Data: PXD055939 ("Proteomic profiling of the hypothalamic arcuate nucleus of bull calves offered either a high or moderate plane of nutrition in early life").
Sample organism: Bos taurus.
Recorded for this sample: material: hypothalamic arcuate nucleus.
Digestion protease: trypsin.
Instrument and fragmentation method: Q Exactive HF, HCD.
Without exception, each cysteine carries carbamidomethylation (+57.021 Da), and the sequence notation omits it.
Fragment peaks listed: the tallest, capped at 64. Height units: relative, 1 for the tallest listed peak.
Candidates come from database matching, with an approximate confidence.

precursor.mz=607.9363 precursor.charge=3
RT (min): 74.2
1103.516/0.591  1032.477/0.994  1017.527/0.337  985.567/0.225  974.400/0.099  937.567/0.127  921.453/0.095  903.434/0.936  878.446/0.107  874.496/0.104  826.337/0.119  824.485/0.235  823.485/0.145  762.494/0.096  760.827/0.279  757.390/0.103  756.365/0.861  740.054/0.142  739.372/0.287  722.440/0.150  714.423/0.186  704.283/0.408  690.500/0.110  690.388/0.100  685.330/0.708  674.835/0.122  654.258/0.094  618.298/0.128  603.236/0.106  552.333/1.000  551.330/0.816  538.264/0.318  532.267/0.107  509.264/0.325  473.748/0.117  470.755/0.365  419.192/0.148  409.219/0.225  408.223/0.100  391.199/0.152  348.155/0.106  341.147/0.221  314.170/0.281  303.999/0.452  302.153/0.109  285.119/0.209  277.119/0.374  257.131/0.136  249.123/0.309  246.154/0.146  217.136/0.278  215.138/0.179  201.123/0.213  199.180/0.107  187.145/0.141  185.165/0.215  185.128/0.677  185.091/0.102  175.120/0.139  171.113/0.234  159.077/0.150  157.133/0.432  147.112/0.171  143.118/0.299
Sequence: VAMITTACHEFFEHE 0.80
Precursor neutral mass: 1820.787 Da
Explained peaks:
| m/z | ion |
|---|---|
| 143.118 | a2 |
| 171.113 | b2 |
| 285.119 | y2 |
| 302.153 | b3 |
| 603.236 | y9++ |
| 704.283 | y11++ |
| 760.827 | y12++ |
| 974.400 | y7 |